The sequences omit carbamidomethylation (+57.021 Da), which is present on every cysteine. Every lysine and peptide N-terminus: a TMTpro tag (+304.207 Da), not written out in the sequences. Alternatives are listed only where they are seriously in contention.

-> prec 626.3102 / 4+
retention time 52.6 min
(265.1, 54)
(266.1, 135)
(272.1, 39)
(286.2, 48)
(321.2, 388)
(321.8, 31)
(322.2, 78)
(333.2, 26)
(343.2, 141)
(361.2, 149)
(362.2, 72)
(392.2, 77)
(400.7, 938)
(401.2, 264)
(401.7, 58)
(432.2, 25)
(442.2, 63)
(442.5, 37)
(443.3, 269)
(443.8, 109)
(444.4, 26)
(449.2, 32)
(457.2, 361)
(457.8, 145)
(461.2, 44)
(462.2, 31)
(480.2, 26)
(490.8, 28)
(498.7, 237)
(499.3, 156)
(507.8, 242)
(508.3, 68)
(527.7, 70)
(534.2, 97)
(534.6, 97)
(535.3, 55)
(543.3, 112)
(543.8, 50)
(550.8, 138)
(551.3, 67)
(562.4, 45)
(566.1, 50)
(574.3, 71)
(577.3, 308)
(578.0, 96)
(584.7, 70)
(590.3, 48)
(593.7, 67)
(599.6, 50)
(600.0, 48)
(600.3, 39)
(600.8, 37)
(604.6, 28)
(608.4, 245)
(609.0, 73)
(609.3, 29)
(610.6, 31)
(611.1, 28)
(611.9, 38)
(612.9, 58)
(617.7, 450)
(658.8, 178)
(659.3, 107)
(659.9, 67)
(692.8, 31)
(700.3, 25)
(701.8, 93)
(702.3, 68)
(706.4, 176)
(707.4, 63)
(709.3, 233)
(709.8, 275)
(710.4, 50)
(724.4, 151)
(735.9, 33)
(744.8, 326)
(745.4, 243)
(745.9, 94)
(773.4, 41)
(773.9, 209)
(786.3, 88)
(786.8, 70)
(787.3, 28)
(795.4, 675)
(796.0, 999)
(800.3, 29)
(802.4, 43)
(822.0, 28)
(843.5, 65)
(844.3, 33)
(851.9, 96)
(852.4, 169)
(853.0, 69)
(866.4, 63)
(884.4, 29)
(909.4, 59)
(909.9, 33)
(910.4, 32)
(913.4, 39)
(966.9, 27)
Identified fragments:
mz,ion
333.2,y3
480.2,y4
706.4,y6
550.8,y10(2+)
608.4,y11(2+)
658.8,y12(2+)
709.8,y13(2+)
744.8,y14(2+)
852.4,y16(2+)
343.2,b3(2+)
800.3,b4
400.7,b4(2+)
913.4,b5
457.2,b5(2+)
507.8,b6(2+)
701.8,b10(2+)
543.3,a2 or b7(2+)
795.4,y15(2+) or b12(2+)
707.4,y6+i
Proposed sequence: HENDITATTDVSAHPEFASR
Estimated confidence: near certain
Mods: only the fixed ones
Elemental formula: C100[13C]7H165N29[15N]2O38
Calculated monoisotopic mass: 2501.2107 Da
Precursor mass error: +0.4 ppm
Explained intensity: 35%
Backbone bonds with an ion: 11 of 19
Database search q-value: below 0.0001
Taxon: Streptomyces formicae

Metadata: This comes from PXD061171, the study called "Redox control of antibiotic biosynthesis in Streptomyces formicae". Sample: Streptomyces formicae. Experimental condition: material: whole-cell biomass; medium: SFM agar; time: 5 days growth. The peptides result from digestion with trypsin. Peptides were fragmented with CID and the spectra were recorded on Orbitrap Eclipse. The fragment scans are low resolution (about ±0.5 m/z).